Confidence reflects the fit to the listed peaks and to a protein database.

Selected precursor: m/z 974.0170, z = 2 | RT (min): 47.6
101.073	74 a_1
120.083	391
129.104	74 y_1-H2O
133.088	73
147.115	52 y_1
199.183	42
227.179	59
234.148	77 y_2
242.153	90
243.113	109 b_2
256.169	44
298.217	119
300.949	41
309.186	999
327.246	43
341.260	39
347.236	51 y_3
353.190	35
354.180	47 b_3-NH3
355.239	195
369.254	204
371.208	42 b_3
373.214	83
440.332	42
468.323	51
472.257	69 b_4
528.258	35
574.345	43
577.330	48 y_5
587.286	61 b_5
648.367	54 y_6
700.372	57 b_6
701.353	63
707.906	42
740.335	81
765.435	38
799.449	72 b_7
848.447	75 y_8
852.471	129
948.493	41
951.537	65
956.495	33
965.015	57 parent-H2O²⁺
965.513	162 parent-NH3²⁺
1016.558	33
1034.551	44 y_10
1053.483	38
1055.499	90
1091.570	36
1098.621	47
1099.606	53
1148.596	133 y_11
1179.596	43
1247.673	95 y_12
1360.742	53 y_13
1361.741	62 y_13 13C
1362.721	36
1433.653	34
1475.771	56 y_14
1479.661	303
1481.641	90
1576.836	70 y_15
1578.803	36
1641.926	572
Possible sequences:
#1 [Carbamidomethyl]-ANKTDLVNSVAEATELSK: 70%

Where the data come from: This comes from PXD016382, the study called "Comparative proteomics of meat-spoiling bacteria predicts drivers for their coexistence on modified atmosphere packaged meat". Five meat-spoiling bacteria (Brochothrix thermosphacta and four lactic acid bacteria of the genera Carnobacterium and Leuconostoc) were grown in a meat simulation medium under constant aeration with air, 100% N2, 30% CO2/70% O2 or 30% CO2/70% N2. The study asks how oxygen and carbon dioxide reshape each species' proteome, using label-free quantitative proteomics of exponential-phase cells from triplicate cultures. Sample details: material: bacterial cells; medium: meat simulation medium; time: exponential growth phase. For digestion, trypsin was used. Fragmentation: HCD; instrument: Q Exactive HF-X.